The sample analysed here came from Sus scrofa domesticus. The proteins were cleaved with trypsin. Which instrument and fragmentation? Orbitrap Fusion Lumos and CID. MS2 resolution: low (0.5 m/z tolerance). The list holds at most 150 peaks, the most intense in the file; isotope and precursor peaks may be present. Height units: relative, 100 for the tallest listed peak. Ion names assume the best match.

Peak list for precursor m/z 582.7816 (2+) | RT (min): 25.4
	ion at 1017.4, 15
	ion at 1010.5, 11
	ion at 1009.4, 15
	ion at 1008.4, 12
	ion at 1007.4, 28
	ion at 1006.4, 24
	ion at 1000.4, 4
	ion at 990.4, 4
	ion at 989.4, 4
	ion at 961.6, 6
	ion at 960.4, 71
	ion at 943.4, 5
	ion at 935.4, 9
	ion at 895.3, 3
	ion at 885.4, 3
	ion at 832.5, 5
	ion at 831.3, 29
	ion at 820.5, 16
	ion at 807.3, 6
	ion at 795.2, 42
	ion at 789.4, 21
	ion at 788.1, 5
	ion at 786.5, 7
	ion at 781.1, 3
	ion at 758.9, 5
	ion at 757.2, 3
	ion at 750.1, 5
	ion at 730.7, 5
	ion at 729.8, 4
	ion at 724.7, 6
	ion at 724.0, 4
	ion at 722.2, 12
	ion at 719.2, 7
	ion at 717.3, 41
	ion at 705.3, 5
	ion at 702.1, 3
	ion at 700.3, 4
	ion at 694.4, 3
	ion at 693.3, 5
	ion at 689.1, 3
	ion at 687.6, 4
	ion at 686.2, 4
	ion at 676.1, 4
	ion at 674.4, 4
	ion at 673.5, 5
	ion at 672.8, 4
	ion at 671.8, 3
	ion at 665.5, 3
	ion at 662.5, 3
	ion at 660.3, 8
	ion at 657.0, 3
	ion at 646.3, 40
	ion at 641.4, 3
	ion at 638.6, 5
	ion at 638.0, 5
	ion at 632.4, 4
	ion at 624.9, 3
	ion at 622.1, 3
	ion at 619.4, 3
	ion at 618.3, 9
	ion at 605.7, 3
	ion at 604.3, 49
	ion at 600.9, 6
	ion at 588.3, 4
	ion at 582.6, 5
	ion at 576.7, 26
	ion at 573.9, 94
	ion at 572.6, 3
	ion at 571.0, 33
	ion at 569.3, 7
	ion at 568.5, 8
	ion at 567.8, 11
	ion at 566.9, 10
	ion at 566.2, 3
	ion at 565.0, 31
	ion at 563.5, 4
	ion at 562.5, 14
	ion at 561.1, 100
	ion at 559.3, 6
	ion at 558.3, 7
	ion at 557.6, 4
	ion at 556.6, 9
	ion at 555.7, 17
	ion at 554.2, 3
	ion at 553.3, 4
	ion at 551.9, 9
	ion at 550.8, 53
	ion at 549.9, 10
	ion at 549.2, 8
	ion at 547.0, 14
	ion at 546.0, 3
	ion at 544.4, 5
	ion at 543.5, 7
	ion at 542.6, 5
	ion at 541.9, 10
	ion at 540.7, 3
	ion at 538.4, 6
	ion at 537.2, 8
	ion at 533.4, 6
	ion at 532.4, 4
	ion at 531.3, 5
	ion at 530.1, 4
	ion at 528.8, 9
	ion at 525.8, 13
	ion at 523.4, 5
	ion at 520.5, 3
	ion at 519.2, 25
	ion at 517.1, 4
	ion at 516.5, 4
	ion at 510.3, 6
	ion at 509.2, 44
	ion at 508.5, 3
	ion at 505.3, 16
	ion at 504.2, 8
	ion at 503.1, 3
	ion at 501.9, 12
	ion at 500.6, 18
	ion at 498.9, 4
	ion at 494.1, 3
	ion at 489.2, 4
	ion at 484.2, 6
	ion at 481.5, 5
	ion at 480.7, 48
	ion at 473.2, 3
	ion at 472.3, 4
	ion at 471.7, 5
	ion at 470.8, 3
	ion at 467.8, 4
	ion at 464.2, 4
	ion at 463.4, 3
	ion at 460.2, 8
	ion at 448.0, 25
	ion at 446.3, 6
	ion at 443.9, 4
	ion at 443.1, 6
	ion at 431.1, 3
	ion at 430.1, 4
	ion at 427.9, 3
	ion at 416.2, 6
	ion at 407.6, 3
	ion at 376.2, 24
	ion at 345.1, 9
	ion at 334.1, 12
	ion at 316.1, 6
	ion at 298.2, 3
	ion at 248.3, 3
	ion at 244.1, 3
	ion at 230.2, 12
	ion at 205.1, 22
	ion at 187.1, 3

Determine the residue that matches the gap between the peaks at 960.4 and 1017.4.
The interval measures 57.0 and matches glycine (G), residue mass 57.0.

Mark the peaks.
y2 +GE 205.1
y3 +E 334.1
y4 +N 448.0
y6 +VA 618.3
y7 +S 705.3
b2 +(+229.16)-TE 460.2
b3 +S 547.0
b4 +V 646.3
b5 +A 717.3
b6 +N 831.3
b7 +E 960.4
b8 +G 1017.4
y5 or a3 519.2
prec-H2O²⁺ 573.9
y6 13C 619.4
b6 13C 832.5
b7 13C 961.6

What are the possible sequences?
(+229.16)-TESVANEGE (prob. 99%)

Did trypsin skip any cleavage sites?
There are none.

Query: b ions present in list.
b2, b3, b4, b5, b6, b7 and b8.